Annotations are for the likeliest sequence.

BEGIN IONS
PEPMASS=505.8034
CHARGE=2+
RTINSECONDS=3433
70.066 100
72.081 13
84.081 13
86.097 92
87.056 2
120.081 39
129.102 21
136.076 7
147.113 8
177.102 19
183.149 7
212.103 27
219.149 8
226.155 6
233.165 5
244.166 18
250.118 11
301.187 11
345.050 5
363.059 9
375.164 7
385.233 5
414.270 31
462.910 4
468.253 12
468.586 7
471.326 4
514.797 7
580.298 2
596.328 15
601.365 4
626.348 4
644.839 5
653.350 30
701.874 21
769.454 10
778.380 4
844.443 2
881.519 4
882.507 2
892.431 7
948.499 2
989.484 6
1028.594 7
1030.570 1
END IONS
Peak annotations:
ion	m/z
Imm-P	70.066
Imm-K-17	84.081
Imm-L/I	86.097
Imm-N	87.056
y1-18	129.102
y1	147.113
b2	226.155
y3	301.187
y8	882.507
Assignment: KPLENKPGK 0.55
Further peaks fit a co-eluting peptide: LPNYFVRPDLGPK [z=3] - y2 244.166, y4 414.270, y6 626.348, y8 881.519, y9 1028.594

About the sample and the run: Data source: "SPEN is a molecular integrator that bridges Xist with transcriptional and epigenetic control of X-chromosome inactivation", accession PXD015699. The sample was taken from Mus musculus. Recorded for this sample: material: nuclear extract; extract: GFP-trap immunoprecipitate. Enzyme: trypsin. MS/MS on Q Exactive HF-X, fragmentation by HCD.